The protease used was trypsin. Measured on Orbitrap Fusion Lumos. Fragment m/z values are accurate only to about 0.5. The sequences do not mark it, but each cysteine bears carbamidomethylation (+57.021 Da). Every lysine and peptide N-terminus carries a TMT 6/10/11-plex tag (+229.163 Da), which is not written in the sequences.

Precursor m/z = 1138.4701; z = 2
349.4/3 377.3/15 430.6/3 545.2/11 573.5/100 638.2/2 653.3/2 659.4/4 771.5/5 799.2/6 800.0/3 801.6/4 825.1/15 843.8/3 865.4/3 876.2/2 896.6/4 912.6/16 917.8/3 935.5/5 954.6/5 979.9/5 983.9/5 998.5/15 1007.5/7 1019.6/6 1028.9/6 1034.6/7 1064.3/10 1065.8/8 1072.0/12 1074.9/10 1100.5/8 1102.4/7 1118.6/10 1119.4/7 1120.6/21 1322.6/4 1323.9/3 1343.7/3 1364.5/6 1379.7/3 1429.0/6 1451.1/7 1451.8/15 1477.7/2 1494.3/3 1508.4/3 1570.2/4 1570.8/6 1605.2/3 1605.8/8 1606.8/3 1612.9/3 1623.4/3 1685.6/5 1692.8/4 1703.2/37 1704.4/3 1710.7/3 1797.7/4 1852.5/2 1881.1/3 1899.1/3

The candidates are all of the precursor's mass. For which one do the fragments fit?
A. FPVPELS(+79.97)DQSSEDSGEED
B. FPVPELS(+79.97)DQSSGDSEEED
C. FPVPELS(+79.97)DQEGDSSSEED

Option C. Matching the b and y ions to the spectrum gives 10 for A, 10 for B and 17 for C.

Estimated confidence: secure, 99%
Fragment annotation: 349.4 is a1 | 377.3 is b1 | 545.2 is a3 | 573.5 is b3 | 653.3 is y6 | 771.5 is a5 | 825.1 is y8 | 912.6 is b6 | 1064.3 is y10-H2O | 1322.6 is b9 | 1364.5 is y12 | 1379.7 is y13-H3PO4 | 1451.8 is b10 | 1477.7 is y13 | 1612.9 is b13-H3PO4 | 1685.6 is y15-H2O | 1692.8 is b13-H2O | 1703.2 is y15 | 1704.4 is y15 M+1 | 1710.7 is b13 | 1797.7 is b14